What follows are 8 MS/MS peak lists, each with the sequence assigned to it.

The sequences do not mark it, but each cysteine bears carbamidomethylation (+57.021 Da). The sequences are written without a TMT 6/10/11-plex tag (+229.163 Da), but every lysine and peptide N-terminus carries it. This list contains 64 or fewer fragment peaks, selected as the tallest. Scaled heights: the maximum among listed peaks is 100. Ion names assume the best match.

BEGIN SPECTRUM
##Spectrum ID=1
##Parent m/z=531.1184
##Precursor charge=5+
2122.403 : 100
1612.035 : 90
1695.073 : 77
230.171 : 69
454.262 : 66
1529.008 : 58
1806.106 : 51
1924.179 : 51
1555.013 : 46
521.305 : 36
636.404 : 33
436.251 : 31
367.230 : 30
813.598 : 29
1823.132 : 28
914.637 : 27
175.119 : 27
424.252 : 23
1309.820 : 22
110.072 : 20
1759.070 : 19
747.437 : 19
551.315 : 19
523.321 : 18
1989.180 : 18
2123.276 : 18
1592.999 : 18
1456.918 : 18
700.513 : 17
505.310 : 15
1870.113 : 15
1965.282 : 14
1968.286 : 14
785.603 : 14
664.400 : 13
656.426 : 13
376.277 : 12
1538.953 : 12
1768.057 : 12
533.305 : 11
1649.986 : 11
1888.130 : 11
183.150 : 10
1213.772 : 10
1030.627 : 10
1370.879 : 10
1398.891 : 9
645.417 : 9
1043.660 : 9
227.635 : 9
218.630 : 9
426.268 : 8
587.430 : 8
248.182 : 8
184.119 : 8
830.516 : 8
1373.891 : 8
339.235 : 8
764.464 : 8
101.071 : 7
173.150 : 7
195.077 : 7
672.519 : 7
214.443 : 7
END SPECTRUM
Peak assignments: 175.12 = y1 +R, 914.64 = y6, 1555.01 = y10, 1612.04 = y11 +G, 1759.07 = y12 +M[+15.9949], 367.23 = b1 +H, 184.12 = b1^2, 454.26 = b2 +S, 227.64 = b2^2, 551.32 = b3 +P, 664.40 = b4 +L, 1695.07 = y12-CH4SO, 1823.13 = y13-CH4SO, 1870.11 = y13-NH3, 1924.18 = y14-CH4SO, 436.25 = b2-H2O, 218.63 = b2-H2O^2, 533.31 = b3-H2O, 747.44 = b5-H2O, 339.24 = a1, 426.27 = a2, 523.32 = a3, 636.40 = a4, 101.07 = immonium Q, 110.07 = immonium H, 230.17 = whole tag
Leading candidate: HSPLTQM[+15.9949]GPAKDKLVIGR - very high
Modified residues: oxidation on M7 | Elemental formula: C109[13C]12H206N29[15N]3O31S | Calculated mass: 2650.5561 Da | Source protein: Small ribosomal subunit protein bS1m (MRPS28, Q9Y2Q9)

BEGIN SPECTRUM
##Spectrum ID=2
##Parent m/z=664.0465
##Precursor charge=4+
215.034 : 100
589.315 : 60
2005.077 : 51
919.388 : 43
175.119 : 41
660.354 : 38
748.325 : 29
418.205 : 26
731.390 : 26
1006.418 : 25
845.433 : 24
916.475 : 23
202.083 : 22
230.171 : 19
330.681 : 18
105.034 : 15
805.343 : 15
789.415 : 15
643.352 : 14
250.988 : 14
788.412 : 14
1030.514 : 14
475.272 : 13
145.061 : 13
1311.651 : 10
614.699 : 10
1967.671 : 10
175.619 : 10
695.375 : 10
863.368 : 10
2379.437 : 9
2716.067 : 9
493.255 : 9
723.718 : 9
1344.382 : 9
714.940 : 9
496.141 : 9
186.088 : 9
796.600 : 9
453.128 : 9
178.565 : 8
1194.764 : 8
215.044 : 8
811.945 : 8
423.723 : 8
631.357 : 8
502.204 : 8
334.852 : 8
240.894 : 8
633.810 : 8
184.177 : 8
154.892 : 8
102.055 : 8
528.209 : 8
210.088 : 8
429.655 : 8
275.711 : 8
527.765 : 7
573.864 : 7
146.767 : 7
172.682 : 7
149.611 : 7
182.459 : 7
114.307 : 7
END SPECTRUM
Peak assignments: 175.12 = y1 +R, 418.21 = y3 +QD, 748.33 = y7, 805.34 = y8 +G, 919.39 = y10 +GG, 1006.42 = y11 +S, 475.27 = b3 +SSA, 589.32 = b4 +N, 660.35 = b5 +A, 731.39 = b6 +A, 788.41 = b7 +G, 845.43 = b8 +G, 916.48 = b9 +A, 1030.51 = b10 +N, 186.09 = internal-AGG, 202.08 = internal-SGG, 230.17 = whole tag
Leading candidate: SSANAAGGANSGGGSSGGASGGGGGTDQDR - high
Modified residues: only the fixed ones | Elemental formula: C96[13C]4H162N37[15N]O47 | Calculated mass: 2652.1559 Da | Source protein: Transcription factor SOX-3 (SOX3, P41225)

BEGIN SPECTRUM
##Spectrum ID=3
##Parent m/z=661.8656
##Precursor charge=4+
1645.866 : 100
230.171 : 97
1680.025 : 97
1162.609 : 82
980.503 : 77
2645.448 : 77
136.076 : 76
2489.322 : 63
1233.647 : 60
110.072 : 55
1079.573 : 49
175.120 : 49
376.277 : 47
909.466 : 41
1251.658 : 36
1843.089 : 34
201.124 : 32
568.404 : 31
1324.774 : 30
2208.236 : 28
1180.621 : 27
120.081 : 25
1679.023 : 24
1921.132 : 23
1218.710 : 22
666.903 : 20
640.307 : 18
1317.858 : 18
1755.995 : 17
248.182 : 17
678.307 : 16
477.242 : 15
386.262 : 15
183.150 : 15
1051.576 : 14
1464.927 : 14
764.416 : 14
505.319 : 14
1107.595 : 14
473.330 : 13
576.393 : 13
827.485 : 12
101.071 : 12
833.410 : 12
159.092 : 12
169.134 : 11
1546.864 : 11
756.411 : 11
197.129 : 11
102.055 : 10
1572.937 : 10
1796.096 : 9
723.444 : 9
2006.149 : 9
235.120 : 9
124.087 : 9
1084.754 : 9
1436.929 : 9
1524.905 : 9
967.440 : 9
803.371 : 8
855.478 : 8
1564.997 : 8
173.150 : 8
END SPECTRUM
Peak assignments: 175.12 = y1 +R, 477.24 = y4 +STN, 640.31 = y5 +Y, 803.37 = y6 +Y, 1317.86 = b5, 1464.93 = b6 +F, 1679.02 = b8 +VD, 1436.93 = a6, 102.06 = immonium E, 120.08 = immonium F, 136.08 = immonium Y, 230.17 = whole tag
Leading candidate: MKLKEFVDYYYSTNR - high
Modified residues: only the fixed ones | Elemental formula: C114[13C]12H193N24[15N]3O32S | Calculated mass: 2643.4339 Da | Source protein: Lysine-specific demethylase PHF2 (PHF2, O75151)

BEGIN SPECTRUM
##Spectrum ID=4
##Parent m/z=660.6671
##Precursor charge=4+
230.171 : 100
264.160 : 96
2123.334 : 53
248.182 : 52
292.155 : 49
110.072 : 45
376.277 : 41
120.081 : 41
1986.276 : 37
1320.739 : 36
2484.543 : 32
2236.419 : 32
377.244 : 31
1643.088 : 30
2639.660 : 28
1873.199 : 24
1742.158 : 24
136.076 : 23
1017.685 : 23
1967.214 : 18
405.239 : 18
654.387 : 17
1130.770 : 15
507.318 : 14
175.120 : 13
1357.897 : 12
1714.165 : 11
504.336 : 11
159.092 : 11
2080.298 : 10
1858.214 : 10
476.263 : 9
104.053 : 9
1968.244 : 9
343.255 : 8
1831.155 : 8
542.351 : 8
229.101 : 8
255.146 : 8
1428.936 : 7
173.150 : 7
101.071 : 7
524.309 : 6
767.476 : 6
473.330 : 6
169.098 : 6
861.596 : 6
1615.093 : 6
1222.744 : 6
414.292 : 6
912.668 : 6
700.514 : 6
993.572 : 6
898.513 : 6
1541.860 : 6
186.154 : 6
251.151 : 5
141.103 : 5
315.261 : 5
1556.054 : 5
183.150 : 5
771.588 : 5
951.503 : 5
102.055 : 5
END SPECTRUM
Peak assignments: 376.28 = y1 +K, 507.32 = y2 +M, 654.39 = y3 +F, 767.48 = y4 +L, 898.51 = y5 +M, 343.26 = b1 +L, 700.51 = b2 +K, 912.67 = b4 +VL, 1556.05 = b8, 1643.09 = b9 +S, 1742.16 = b10 +V, 1873.20 = b11 +M, 1986.28 = b12 +L, 315.26 = a1, 771.59 = a3, 1615.09 = a9, 1714.17 = a10, 2639.66 = precursor, 104.05 = immonium M, 120.08 = immonium F, 230.17 = whole tag
Leading candidate: LKVLTNKASVMLFMK - very high
Modified residues: only the fixed ones | Elemental formula: C111[13C]16H219N23[15N]4O27S2 | Calculated mass: 2638.6453 Da | Source protein: Glutaredoxin-3 (GLRX3, O76003)

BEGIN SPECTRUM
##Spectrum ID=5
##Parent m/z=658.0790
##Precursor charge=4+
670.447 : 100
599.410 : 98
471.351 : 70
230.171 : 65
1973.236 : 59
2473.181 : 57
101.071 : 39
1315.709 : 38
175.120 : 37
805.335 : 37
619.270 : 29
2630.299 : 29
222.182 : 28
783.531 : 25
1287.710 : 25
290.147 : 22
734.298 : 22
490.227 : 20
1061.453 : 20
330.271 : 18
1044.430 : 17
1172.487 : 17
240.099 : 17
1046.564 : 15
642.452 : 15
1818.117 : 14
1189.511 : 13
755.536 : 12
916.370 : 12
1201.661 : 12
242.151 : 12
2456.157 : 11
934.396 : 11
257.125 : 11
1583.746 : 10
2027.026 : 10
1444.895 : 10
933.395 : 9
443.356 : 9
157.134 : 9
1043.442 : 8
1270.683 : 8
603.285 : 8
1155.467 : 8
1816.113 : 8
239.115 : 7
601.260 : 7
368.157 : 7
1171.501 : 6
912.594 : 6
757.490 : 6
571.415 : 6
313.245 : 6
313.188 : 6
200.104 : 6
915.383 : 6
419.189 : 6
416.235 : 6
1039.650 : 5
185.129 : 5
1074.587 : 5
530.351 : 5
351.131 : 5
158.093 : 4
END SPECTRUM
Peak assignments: 175.12 = y1 +R, 757.49 = y5, 1046.56 = y7 +CE, 2027.03 = y13, 603.29 = b3 +EED, 1074.59 = b5 +NK, 1583.75 = b9, 158.09 = y1-NH3, 230.17 = whole tag
Leading candidate: EEDNKYCADCEAKGPR - high
Modified residues: only the fixed ones | Elemental formula: C101[13C]12H180N27[15N]3O37S2 | Calculated mass: 2628.2881 Da | Source protein: Stromal membrane-associated protein 1 (SMAP1, Q8IYB5)

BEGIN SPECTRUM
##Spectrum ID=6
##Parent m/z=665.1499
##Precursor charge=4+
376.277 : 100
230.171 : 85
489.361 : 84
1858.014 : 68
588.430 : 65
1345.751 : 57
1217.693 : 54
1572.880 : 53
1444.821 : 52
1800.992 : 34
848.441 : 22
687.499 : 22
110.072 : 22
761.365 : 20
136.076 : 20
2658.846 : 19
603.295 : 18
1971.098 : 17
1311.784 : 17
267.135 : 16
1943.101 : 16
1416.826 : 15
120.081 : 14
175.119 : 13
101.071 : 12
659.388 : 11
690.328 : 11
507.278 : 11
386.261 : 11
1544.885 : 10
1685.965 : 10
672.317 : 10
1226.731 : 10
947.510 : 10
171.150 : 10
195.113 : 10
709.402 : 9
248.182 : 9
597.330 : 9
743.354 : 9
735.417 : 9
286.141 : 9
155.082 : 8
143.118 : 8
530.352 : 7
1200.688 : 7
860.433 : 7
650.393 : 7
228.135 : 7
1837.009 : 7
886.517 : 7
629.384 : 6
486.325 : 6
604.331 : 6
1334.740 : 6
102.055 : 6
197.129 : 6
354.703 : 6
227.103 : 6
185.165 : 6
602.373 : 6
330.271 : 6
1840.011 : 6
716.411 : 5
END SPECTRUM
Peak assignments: 376.28 = y1 +K, 489.36 = y2 +L, 588.43 = y3 +V, 687.50 = y4 +V, 603.30 = b5, 690.33 = b6 +S, 761.37 = b7 +A, 860.43 = b8 +V, 1217.69 = b9 +K, 1345.75 = b10 +Q, 1444.82 = b11 +V, 1572.88 = b12 +Q, 1685.97 = b13 +I, 1800.99 = b14 +D, 1858.01 = b15 +G, 1971.10 = b16 +L, 672.32 = b6-H2O, 743.35 = b7-H2O, 1840.01 = b15-H2O, 1416.83 = a11, 1544.89 = a12, 1943.10 = a16, 228.14 = internal-QV, 286.14 = internal-IDG, 486.33 = internal-KQ, 101.07 = immonium Q, 230.17 = whole tag
Leading candidate: GGSGDSAVKQVQIDGLVVLK - very high
Modified residues: only the fixed ones | Elemental formula: C109[13C]12H208N27[15N]3O35 | Calculated mass: 2656.5732 Da | Source protein: Eukaryotic translation initiation factor 3 subunit H (EIF3H, O15372)

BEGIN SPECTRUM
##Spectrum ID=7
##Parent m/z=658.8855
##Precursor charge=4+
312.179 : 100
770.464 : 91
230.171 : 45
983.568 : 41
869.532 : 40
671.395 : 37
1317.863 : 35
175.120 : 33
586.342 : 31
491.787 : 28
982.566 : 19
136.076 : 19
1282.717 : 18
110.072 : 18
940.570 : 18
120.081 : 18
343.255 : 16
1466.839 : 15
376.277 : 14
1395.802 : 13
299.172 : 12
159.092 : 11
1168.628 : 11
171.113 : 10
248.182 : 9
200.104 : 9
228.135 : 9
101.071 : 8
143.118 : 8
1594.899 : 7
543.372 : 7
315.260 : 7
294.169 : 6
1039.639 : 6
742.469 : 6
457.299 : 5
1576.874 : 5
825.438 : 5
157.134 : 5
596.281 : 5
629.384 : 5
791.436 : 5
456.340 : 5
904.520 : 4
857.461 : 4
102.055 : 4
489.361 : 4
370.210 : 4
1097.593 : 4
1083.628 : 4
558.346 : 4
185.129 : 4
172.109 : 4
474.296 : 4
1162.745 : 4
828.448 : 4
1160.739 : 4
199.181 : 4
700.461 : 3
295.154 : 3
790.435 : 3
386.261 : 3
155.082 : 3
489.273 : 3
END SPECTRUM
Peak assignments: 175.12 = y1 +R, 312.18 = y2 +H, 982.57 = y6, 491.79 = y6^2, 1097.59 = y7 +D, 1168.63 = y8 +A, 343.26 = b1 +I, 457.30 = b2 +N, 586.34 = b3 +E, 770.46 = b5 +AI, 869.53 = b6 +V, 940.57 = b7 +A, 1039.64 = b8 +V, 294.17 = y2-H2O, 295.15 = y2-NH3, 1576.87 = y12-NH3, 315.26 = a1, 558.35 = a3, 742.47 = a5, 143.12 = internal-VA-CO, 157.13 = internal-AI-CO, 171.11 = internal-VA, 172.11 = internal-QA-CO, 185.13 = internal-AI, 200.10 = internal-QA, 228.14 = internal-VQ, 299.17 = internal-AVQ, 370.21 = internal-AVQA, 671.40 = internal-DPKT, 101.07 = immonium Q, 102.06 = immonium E, 110.07 = immonium H, 230.17 = whole tag
Leading candidate: INEAIVAVQAIIADPKTDHR - very high
Modified residues: only the fixed ones | Elemental formula: C111[13C]8H200N30[15N]2O34 | Calculated mass: 2631.5114 Da | Source protein: RNA transcription, translation and transport factor protein (RTRAF, Q9Y224)

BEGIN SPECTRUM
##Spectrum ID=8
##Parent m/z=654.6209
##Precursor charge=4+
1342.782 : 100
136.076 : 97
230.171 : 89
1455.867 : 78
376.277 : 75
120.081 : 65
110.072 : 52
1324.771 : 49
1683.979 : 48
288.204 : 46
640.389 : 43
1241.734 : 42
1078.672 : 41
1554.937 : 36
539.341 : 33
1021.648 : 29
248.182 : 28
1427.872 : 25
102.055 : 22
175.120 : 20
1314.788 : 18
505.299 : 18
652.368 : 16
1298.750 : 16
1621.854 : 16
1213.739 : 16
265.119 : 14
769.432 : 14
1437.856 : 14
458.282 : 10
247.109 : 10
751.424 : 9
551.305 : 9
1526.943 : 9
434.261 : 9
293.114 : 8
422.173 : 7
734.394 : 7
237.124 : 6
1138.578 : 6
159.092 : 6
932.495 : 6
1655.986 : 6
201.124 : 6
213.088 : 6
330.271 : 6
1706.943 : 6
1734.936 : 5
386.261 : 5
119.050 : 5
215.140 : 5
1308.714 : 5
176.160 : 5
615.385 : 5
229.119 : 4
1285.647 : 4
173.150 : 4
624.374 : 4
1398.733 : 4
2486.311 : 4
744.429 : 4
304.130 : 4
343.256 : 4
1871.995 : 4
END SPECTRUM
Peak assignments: 376.28 = y1 +K, 539.34 = y2 +Y, 640.39 = y3 +T, 769.43 = y4 +E, 932.50 = y5 +Y, 551.31 = b3 +TGY, 1021.65 = b5 +LK, 1078.67 = b6 +G, 1241.73 = b7 +Y, 1342.78 = b8 +T, 1455.87 = b9 +L, 1554.94 = b10 +V, 1683.98 = b11 +E, 751.42 = y4-H2O, 1324.77 = b8-H2O, 1437.86 = b9-H2O, 1213.74 = a7, 1314.79 = a8, 1427.87 = a9, 1526.94 = a10, 1655.99 = a11, 201.12 = internal-VE-CO, 215.14 = internal-TL, 229.12 = internal-VE, 237.12 = internal-YT-CO, 247.11 = internal-YT-H2O, 265.12 = internal-YT, 293.11 = internal-EY, 102.06 = immonium E, 136.08 = immonium Y, 230.17 = whole tag
Leading candidate: TGYLKGYTLVEYETYK - very high
Modified residues: only the fixed ones | Elemental formula: C115[13C]12H194N21[15N]3O34 | Calculated mass: 2614.4503 Da | Source protein: RNA-binding protein 8A (RBM8A, Q9Y5S9)

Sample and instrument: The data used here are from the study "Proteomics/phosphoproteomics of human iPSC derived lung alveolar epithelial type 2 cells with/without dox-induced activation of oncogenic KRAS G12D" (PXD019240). In terms of species, the sample is from Homo sapiens. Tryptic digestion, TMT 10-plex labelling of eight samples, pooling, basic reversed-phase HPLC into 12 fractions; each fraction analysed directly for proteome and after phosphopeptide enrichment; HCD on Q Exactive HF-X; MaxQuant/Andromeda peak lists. The digest was prepared with trypsin. These spectra were measured on Q Exactive HF-X. Multiply charged fragments may be listed at their singly charged m/z, since the data were charge-deconvoluted.